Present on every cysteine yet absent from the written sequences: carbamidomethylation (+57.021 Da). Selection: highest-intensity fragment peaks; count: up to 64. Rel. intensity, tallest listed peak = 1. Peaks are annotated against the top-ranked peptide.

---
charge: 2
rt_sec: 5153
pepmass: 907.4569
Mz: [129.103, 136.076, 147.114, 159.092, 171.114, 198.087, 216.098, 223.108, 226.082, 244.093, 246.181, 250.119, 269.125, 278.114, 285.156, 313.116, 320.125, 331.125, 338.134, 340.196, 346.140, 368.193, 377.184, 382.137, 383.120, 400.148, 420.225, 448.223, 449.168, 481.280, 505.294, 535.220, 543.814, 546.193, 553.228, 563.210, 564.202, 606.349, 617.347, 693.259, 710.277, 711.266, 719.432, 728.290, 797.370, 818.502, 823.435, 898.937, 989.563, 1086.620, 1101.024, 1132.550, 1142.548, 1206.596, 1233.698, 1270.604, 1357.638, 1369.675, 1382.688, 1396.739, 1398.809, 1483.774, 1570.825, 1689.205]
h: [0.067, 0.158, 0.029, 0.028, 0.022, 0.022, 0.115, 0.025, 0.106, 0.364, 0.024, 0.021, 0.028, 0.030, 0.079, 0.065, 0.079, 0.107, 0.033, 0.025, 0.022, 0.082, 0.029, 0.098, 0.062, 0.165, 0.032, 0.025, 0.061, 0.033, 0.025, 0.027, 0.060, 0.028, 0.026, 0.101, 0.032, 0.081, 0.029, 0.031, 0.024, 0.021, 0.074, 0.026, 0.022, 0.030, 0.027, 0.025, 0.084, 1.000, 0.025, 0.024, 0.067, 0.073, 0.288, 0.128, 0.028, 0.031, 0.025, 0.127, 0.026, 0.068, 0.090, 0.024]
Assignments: 129.103 is y1-H2O, 136.076 is imm Y, 147.114 is y1, 171.114 is int(AV), 216.098 is a2, 226.082 is b2-H2O, 244.093 is b2, 246.181 is y2, 269.125 is int(PGN), 313.116 is b3-H2O, 320.125 is int(SSY-H2O), 331.125 is b3, 338.134 is int(SSY), 368.193 is int(PGNV), 400.148 is b4-H2O, 481.280 is int(PGNVL), 505.294 is y5, 543.814 is y11++, 563.210 is b5-H2O, 564.202 is b5-NH3, 606.349 is y6, 617.347 is y12++, 710.277 is b6-H2O, 711.266 is b6-NH3, 719.432 is y7, 728.290 is b6, 818.502 is y8, 898.937 is precursor-NH3++, 989.563 is y10, 1086.620 is y11, 1233.698 is y12, 1396.739 is y13, 1483.774 is y14, 1570.825 is y15
ID: NESSYFPGNVLTSTAVK
Certainty: 0.99
Calculated monoisotopic mass: 1812.8894 Da
Mass error: +5.4 ppm
Bond coverage: 12 of 16
Source protein: RecQ-like DNA helicase BLM (BLM, P54132)
Taxon: Homo sapiens
Measured neutral mass: 1812.899 Da

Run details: Organism: Homo sapiens. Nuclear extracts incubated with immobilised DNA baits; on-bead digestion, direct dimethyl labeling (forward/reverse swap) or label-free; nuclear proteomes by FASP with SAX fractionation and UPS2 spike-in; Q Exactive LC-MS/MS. Enzyme used for proteolysis: trypsin. The fragments were produced by HCD.